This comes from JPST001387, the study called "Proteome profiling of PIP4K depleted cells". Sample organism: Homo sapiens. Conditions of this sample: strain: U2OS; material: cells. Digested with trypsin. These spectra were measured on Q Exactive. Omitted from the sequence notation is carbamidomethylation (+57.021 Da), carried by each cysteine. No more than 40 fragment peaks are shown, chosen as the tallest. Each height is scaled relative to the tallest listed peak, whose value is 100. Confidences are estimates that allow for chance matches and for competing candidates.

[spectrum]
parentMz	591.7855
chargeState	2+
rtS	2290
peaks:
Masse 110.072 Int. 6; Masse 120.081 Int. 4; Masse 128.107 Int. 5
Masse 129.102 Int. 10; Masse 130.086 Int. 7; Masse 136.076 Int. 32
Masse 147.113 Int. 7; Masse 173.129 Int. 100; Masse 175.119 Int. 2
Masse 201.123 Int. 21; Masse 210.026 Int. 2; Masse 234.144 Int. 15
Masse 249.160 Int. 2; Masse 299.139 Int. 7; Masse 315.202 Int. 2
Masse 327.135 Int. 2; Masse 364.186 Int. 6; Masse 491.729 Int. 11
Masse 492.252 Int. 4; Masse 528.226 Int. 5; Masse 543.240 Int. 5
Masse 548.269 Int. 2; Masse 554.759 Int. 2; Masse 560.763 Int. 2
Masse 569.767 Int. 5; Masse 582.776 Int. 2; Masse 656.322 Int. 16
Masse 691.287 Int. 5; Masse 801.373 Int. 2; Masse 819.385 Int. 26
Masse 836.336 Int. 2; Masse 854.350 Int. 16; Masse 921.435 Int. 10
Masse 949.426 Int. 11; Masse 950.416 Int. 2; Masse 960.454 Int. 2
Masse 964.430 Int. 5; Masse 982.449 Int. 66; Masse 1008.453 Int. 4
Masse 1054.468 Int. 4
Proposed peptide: SIYYITGESK with a sodium ion in place of a proton (+21.982 Da) (unlocalised), 90%
Peak assignments: y1-H2O (129.102), y1-NH3 (130.086), Imm-Y (136.076), y1 (147.113), a2 (173.129), b2 (201.123), y2 (234.144), YY-CO internal (299.139), YY internal (327.135), b3 (364.186), y8 2+ (491.729), y5 (543.240), y9 2+ (548.269), precursor-H2O 2+ (582.776), y6 (656.322), y7-H2O (801.373), y7 (819.385), a8 (921.435), b8 (949.426), y8-H2O (964.430), y8 (982.449)